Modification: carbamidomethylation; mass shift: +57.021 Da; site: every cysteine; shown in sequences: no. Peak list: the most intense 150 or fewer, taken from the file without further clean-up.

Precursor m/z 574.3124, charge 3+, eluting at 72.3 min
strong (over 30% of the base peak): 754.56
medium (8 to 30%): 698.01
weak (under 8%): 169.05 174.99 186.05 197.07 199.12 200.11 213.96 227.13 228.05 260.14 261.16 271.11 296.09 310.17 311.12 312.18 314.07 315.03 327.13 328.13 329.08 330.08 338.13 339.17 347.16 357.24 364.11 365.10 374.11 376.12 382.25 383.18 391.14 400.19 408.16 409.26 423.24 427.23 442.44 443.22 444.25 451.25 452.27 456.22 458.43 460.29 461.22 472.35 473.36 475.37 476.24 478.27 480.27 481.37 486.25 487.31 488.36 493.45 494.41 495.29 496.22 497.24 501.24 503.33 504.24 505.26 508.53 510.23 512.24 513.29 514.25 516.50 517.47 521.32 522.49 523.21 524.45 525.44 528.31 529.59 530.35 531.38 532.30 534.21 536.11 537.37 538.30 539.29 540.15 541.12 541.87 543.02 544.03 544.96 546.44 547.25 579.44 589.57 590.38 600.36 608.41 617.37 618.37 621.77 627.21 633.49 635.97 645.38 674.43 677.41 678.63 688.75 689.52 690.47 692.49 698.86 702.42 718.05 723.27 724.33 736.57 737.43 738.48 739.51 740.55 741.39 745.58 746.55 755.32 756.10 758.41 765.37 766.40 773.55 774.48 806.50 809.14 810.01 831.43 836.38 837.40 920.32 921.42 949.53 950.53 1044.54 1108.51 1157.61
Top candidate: NVIESSREELILYR
Assignment confidence: 0.99
Competing matches: -
Monoisotopic mass: 1719.9155 Da
Precursor mass error: -0.1 ppm
Share of listed intensity explained: 52%
Bonds covered: 6 of 13
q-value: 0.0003
Observed mass: 1719.915 Da
Order not shown by the fragments: N1-V2, S5-L10, Y13-R14
Peak assignments: 186.05 a2, 213.96 b2, 327.13 b3, 451.25 y3, 452.27 y3 M+1, 579.44 b10^2, 633.49 y10^2, 635.97 b11^2, 692.49 b12^2, 698.01 y11^2, 754.56 y12^2

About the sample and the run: Species in the dataset: Mesomycoplasma hyopneumoniae 232 and Mycoplasma feriruminatoris. Sample details: strain: 232; material: cells; medium: Hayflick medium without glucose with 0.5% sodium pyruvate; time: 48 h growth. The digest was prepared with trypsin. Spectra were acquired by CID fragmentation; the instrument was LTQ Orbitrap Velos. Fragment m/z values are accurate only to about 0.5.